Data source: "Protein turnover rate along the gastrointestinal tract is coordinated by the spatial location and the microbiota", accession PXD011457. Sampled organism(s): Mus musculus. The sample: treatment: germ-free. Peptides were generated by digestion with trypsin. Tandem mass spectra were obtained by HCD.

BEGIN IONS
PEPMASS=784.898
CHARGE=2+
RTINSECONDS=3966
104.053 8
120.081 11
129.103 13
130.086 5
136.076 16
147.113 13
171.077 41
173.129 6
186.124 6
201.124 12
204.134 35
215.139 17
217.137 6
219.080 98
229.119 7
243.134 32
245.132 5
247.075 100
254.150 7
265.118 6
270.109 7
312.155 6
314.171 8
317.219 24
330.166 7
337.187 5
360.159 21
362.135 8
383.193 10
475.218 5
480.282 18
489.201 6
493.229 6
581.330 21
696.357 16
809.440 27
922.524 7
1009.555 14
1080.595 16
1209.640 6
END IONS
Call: DMLEASILDTYLGK
Estimated probability: 0.99
Other possibilities: n/a
Elemental formula: C69H113N15O24S | Monoisotopic mass: 1567.7804 Da | Cleavages seen: 12 of 13
Interpreted peaks:
y1	147.113
y2	204.134
y3	317.219
y4	480.282
y5	581.330
y6	696.357
y7	809.440
y8	922.524
y9	1009.555
y10	1080.595
y11	1209.640
b2	247.075
b3	360.159
b4	489.201
y1-H2O	129.103
y1-NH3	130.086
y2-H2O	186.124
a2	219.080
int SI-CO	173.129
int SI	201.124
int LE-CO	215.139
int ML-CO	217.137
int LD	229.119
int LE	243.134
int ML	245.132
int TY	265.118
int LDT-H2O	312.155
int LEA	314.171
int LDT	330.166
int LDTY	493.229
imm. M	104.053
imm. Y	136.076